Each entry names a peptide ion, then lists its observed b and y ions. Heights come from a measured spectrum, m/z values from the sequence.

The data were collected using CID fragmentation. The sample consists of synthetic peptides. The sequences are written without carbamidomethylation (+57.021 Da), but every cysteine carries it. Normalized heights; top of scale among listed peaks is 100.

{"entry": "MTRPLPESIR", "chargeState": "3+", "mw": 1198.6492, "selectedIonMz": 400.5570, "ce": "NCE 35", "msms": [[175.119,1,"y1"],[233.095,3,"b2"],[288.203,2,"y2"],[300.170,21,"b5^2"],[301.169,88,"y5^2"],[348.697,15,"b6^2"],[375.235,19,"y3"],[389.197,8,"b3"],[413.218,7,"b7^2"],[456.734,3,"b8^2"],[484.288,23,"y8^2"],[486.249,4,"b4"],[504.278,15,"y4"],[534.812,100,"y9^2"],[599.333,41,"b5"],[601.330,25,"y5"]]}

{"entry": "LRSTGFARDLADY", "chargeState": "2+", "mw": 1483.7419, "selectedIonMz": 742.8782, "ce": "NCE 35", "msms": [[270.192,1,"b2"],[412.201,1,"y7^2"],[445.254,3,"b8^2"],[458.272,1,"b4"],[481.229,1,"y4"],[502.767,34,"b9^2"],[514.246,2,"y9^2"],[515.294,2,"b5"],[559.309,3,"b10^2"],[594.828,7,"b11^2"],[596.256,2,"y5"],[608.286,1,"y11^2"],[652.341,100,"b12^2"],[686.336,4,"y12^2"],[733.399,12,"b7"],[823.394,1,"y7"],[1027.484,2,"y9"],[1128.532,2,"y10"],[1215.564,7,"y11"]]}

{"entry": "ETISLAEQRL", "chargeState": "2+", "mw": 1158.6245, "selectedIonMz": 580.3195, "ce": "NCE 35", "msms": [[231.098,3,"b2"],[288.203,8,"y2"],[308.674,8,"y5^2"],[344.182,3,"b3"],[408.732,4,"y7^2"],[416.262,26,"y3"],[431.214,4,"b4"],[465.274,14,"y8^2"],[514.772,54,"b9^2"],[515.798,5,"y9^2"],[544.298,9,"b5"],[545.304,57,"y4"],[615.335,7,"b6"],[616.341,100,"y5"],[729.425,22,"y6"],[744.377,2,"b7"],[816.457,39,"y7"],[872.436,2,"b8"],[929.541,8,"y8"],[1028.537,4,"b9"]]}

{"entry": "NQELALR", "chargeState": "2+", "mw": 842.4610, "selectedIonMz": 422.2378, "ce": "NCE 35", "msms": [[175.119,7,"y1"],[243.109,37,"b2"],[288.203,10,"y2"],[359.240,26,"y3"],[365.216,10,"y6^2"],[372.151,15,"b3"],[472.324,35,"y4"],[485.235,9,"b4"],[556.273,4,"b5"],[601.367,100,"y5"],[669.357,5,"b6"]]}

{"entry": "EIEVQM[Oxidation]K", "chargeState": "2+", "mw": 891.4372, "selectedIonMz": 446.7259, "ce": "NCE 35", "msms": [[147.113,26,"y1"],[243.134,12,"b2"],[261.141,14,"y4^2"],[294.148,29,"y2"],[325.663,39,"y5^2"],[372.177,9,"b3"],[382.205,16,"y6^2"],[422.207,100,"y3"],[471.245,2,"b4"],[521.275,46,"y4"],[599.304,11,"b5"],[650.318,32,"y5"],[746.339,21,"b6"],[763.402,14,"y6"]]}

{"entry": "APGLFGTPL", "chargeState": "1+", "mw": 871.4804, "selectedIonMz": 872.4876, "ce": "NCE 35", "msms": [[339.203,4,"b4"],[387.224,4,"y4"],[486.271,22,"b5"],[534.292,4,"y5"],[543.293,13,"b6"],[644.340,100,"b7"],[741.393,9,"b8"],[801.451,4,"y8"]]}

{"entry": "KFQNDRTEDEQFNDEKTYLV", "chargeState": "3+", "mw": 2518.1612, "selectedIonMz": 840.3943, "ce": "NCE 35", "msms": [[276.171,2,"b2"],[394.234,1,"y3"],[395.204,1,"b6^2"],[404.229,2,"b3"],[445.728,2,"b7^2"],[495.281,2,"y4"],[510.249,8,"b8^2"],[518.272,1,"b4"],[567.762,56,"b9^2"],[623.376,9,"y5"],[632.284,18,"b10^2"],[633.299,17,"b5"],[693.333,1,"y11^2"],[696.313,41,"b11^2"],[750.846,8,"y12^2"],[752.419,39,"y6"],[769.847,25,"b12^2"],[815.368,1,"y13^2"],[826.869,17,"b13^2"],[865.891,4,"y14^2"],[867.446,9,"y7"],[884.382,100,"b14^2"],[890.448,1,"b7"],[943.942,18,"y15^2"],[948.903,76,"b15^2"],[981.489,15,"y8"],[1001.455,4,"y16^2"],[1012.951,33,"b16^2"],[1019.490,5,"b8"],[1058.477,9,"y17^2"],[1063.475,17,"b17^2"],[1122.506,16,"y18^2"],[1128.557,17,"y9"],[1134.517,10,"b9"],[1145.006,53,"b18^2"],[1196.040,69,"y19^2"],[1201.548,31,"b19^2"],[1256.616,2,"y10"],[1263.560,7,"b10"],[1385.658,10,"y11"],[1391.619,2,"b11"],[1500.685,1,"y12"]]}

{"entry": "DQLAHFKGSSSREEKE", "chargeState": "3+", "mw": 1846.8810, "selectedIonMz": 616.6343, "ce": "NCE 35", "msms": [[244.093,26,"b2"],[276.155,5,"y2"],[357.177,14,"b3"],[405.198,5,"y3"],[420.722,2,"b7^2"],[428.214,5,"b4"],[432.707,2,"y7^2"],[449.233,1,"b8^2"],[476.223,2,"y8^2"],[492.749,3,"b9^2"],[504.733,15,"y9^2"],[534.241,5,"y4"],[536.265,2,"b10^2"],[565.273,7,"b5"],[568.781,20,"y10^2"],[579.781,4,"b11^2"],[642.315,18,"y11^2"],[657.831,3,"b12^2"],[690.342,2,"y5"],[710.844,53,"y12^2"],[712.341,11,"b6"],[722.352,24,"b13^2"],[746.363,45,"y13^2"],[777.374,3,"y6"],[786.874,11,"b14^2"],[802.905,100,"y14^2"],[840.436,5,"b7"],[850.921,53,"b15^2"],[864.406,3,"y7"],[951.438,2,"y8"],[1008.459,10,"y9"],[1136.554,4,"y10"],[1283.623,2,"y11"]]}

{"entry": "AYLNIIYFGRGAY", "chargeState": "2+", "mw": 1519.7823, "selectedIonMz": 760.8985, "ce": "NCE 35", "msms": [[235.108,3,"b2"],[310.140,3,"y3"],[348.192,4,"b3"],[462.235,10,"b4"],[466.241,8,"y4"],[523.262,28,"y5"],[530.285,8,"y9^2"],[575.319,26,"b5"],[587.306,3,"y10^2"],[606.332,6,"b10^2"],[634.843,23,"b11^2"],[643.848,17,"y11^2"],[670.331,100,"y6"],[688.403,24,"b6"],[725.380,8,"y12^2"],[833.394,54,"y7"],[851.466,9,"b7"],[946.478,65,"y8"],[998.535,16,"b8"],[1055.556,5,"b9"],[1059.562,7,"y9"],[1173.605,9,"y10"],[1211.657,19,"b10"],[1268.679,4,"b11"],[1286.689,2,"y11"],[1339.716,10,"b12"]]}

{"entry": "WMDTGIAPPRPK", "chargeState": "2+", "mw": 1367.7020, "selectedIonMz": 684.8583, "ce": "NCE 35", "msms": [[244.166,2,"y2"],[318.127,3,"b2"],[400.267,2,"y3"],[433.154,9,"b3"],[468.785,5,"y9^2"],[497.319,6,"y4"],[526.298,9,"y10^2"],[534.202,3,"b4"],[563.279,2,"b10^2"],[591.223,3,"b5"],[591.819,5,"y11^2"],[594.372,100,"y5"],[611.805,2,"b11^2"],[665.409,53,"y6"],[704.307,9,"b6"],[775.344,25,"b7"],[778.493,9,"y7"],[835.515,13,"y8"],[872.397,1,"b8"],[936.562,18,"y9"],[1051.589,17,"y10"],[1125.551,6,"b10"],[1222.604,2,"b11"]]}

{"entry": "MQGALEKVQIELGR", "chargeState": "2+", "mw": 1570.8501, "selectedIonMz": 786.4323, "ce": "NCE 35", "msms": [[232.140,3,"y2"],[260.106,7,"b2"],[317.128,10,"b3"],[345.224,23,"y3"],[388.165,9,"b4"],[429.231,1,"b8^2"],[471.790,6,"y8^2"],[474.267,27,"y4"],[501.249,5,"b5"],[536.311,5,"y9^2"],[549.802,1,"b10^2"],[587.351,30,"y5"],[592.854,7,"y10^2"],[614.324,6,"b11^2"],[628.372,11,"y11^2"],[630.292,13,"b6"],[656.883,77,"y12^2"],[670.866,2,"b12^2"],[699.376,9,"b13^2"],[715.410,73,"y6"],[720.912,19,"y13^2"],[758.387,21,"b7"],[814.478,100,"y7"],[857.455,31,"b8"],[942.573,85,"y8"],[985.514,12,"b9"],[1071.616,83,"y9"],[1098.598,16,"b10"],[1184.700,51,"y10"],[1227.640,16,"b11"],[1255.737,7,"y11"],[1312.758,47,"y12"],[1340.724,7,"b12"],[1397.746,5,"b13"],[1440.817,2,"y13"]]}

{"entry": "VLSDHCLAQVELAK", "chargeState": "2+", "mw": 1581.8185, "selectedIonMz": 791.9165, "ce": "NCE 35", "msms": [[331.234,13,"y3"],[413.200,6,"b7^2"],[415.219,3,"b4"],[448.718,1,"b8^2"],[460.277,20,"y4"],[512.748,15,"b9^2"],[516.281,3,"y9^2"],[552.278,19,"b5"],[559.345,18,"y5"],[562.282,10,"b10^2"],[584.811,74,"y10^2"],[626.803,21,"b11^2"],[642.324,19,"y11^2"],[683.345,8,"b12^2"],[685.840,100,"y12^2"],[687.404,18,"y6"],[712.308,24,"b6"],[718.864,3,"b13^2"],[742.382,28,"y13^2"],[758.441,42,"y7"],[825.392,22,"b7"],[871.525,41,"y8"],[896.429,28,"b8"],[1024.488,30,"b9"],[1031.555,70,"y9"],[1123.556,33,"b10"],[1168.614,23,"y10"],[1252.599,36,"b11"],[1283.641,5,"y11"],[1365.683,25,"b12"],[1370.673,17,"y12"],[1436.720,23,"b13"]]}

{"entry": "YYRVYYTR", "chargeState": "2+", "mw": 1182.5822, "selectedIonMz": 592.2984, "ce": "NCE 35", "msms": [[175.119,18,"y1"],[276.167,8,"y2"],[327.134,15,"b2"],[429.235,12,"y6^2"],[439.230,28,"y3"],[483.235,38,"b3"],[505.243,2,"b7^2"],[510.767,15,"y7^2"],[582.303,7,"b4"],[602.293,59,"y4"],[701.362,100,"y5"],[745.367,41,"b5"],[857.463,2,"y6"],[908.430,39,"b6"],[1009.478,41,"b7"]]}

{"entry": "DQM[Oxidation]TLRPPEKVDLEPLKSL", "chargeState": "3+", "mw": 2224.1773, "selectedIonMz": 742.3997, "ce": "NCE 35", "msms": [[219.134,4,"y2"],[244.093,8,"b2"],[347.229,11,"y3"],[381.184,3,"b6^2"],[391.128,5,"b3"],[429.711,2,"b7^2"],[460.313,1,"y4"],[478.237,2,"b8^2"],[492.176,3,"b4"],[542.758,2,"b9^2"],[557.366,32,"y5"],[571.345,6,"y10^2"],[605.260,5,"b5"],[606.806,4,"b10^2"],[635.866,1,"y11^2"],[656.340,25,"b11^2"],[684.393,6,"y12^2"],[686.408,39,"y6"],[713.853,35,"b12^2"],[732.919,23,"y13^2"],[761.361,86,"b6"],[770.395,6,"b13^2"],[799.492,16,"y7"],[810.970,17,"y14^2"],[834.917,33,"b14^2"],[858.414,6,"b7"],[867.512,13,"y15^2"],[883.443,9,"b15^2"],[914.519,21,"y8"],[918.035,35,"y16^2"],[939.985,100,"b16^2"],[991.553,47,"y17^2"],[1004.033,82,"b17^2"],[1013.588,14,"y9"],[1047.549,9,"b18^2"],[1084.509,10,"b9"],[1212.604,3,"b10"],[1464.831,1,"y13"],[1668.826,2,"b14"]]}